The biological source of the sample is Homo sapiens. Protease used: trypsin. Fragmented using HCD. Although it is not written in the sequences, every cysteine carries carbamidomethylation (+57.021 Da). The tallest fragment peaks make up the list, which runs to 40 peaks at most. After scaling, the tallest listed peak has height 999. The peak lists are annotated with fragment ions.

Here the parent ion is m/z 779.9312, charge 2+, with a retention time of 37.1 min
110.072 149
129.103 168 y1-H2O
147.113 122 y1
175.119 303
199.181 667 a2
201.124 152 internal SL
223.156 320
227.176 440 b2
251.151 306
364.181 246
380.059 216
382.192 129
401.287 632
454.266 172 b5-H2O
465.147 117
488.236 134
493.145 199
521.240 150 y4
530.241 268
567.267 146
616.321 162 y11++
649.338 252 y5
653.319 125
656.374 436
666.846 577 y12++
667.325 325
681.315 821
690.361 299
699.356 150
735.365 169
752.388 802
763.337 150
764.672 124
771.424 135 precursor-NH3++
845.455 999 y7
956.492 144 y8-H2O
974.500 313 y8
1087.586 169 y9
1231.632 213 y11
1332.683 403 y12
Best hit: LLTGSLEPVKENMK - 0.99
Modifications: none
Precursor mass error: +2.7 ppm
Order not fixed by the main ion series: G4-S5, P8-V9, E11-M13